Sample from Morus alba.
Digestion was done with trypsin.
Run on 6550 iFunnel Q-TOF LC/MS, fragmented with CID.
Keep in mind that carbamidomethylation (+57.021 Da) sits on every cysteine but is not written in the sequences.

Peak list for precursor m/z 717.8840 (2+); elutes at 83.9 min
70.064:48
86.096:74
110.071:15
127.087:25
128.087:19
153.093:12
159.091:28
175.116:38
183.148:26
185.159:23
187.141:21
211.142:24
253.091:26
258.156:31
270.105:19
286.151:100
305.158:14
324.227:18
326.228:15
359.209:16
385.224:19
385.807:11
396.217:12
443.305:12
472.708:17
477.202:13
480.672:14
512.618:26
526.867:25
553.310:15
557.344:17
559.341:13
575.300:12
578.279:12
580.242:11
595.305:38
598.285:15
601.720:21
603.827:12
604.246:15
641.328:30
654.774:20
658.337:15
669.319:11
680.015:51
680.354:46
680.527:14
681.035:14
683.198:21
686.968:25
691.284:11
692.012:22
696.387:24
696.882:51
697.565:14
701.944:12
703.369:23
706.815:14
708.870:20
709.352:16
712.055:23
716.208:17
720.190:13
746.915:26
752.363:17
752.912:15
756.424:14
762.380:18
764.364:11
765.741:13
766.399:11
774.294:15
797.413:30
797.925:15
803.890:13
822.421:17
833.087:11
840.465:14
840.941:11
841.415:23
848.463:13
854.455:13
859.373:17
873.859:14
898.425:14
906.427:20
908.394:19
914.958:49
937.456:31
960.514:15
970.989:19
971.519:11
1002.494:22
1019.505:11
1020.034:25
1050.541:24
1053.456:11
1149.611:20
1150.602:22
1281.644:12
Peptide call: VWVLDGGLPHWR (0.99)
PTMs: none
Chemical formula: C69H99N19O15
Backbone bonds with an ion: 6 of 11
Order taken from the database: V1-W2, G6-L8, P9-W11
Assignments: b2 at 286.151; immonium L/I at 86.096; immonium P at 70.064; y1 at 175.116; y4 at 595.305; a2 at 258.156; y8 at 937.456; immonium W at 159.091; y9 at 1050.541; y10 at 1149.611; precursor-H2O^2+ at 708.870; b3 at 385.224; y7 at 822.421; b7-H2O at 709.352; immonium H at 110.071; b8 at 840.465; y10^2+ at 575.300; y4-NH3 at 578.279